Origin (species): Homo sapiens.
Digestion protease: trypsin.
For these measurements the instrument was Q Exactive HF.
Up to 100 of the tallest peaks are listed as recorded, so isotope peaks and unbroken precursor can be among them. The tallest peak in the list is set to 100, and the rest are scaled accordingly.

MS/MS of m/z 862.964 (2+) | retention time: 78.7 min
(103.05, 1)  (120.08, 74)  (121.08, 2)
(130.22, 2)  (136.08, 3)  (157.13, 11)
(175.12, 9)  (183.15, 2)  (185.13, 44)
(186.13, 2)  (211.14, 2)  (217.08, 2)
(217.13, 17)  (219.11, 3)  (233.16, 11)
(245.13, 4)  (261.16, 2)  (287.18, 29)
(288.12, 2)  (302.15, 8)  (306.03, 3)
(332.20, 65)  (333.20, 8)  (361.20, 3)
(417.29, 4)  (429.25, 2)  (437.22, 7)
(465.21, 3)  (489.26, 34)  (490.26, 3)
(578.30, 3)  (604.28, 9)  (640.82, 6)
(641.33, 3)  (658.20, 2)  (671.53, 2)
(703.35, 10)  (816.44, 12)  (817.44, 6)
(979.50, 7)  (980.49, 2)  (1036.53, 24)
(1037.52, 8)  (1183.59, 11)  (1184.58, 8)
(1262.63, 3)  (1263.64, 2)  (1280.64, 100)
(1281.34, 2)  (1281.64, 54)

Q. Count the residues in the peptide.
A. 14 residues long.

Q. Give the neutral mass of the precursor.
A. The calculation (m/z − 1.00728) × 2 returns 1723.913 Da.

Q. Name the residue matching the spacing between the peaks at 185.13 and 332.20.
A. The gap equals 147.07 and corresponds to phenylalanine (F), which has a residue mass of 147.07.

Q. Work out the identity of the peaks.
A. y1 at 175.12; y2 at 361.20; y3 at 489.26; y4 at 604.28; y5 at 703.35; y6 at 816.44; y7 at 979.50; y8 at 1036.53; y9 at 1183.59; y10 at 1280.64; y10^2 at 640.82; b2 at 185.13; b3 at 332.20; y10-H2O at 1262.63; a2 at 157.13; internal-LP-CO at 183.15; internal-LP at 211.14; internal-PF-CO at 217.13; internal-AF at 219.11; internal-FL-CO at 233.16; internal-PF at 245.13; internal-FL at 261.16; internal-PFG at 302.15; internal-AFLP at 429.25; internal-PFGY at 465.21; internal-PFGYL at 578.30; imm(F) at 120.08; imm(Y) at 136.08; imm(F)+i at 121.08; b2+i at 186.13; b3+i at 333.20; y3+i at 490.26; y6+i at 817.44; y10-H2O+i at 1263.64; y10+i at 1281.64

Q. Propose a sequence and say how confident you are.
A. IAFLPFGYLVDQWR, very strong, 99%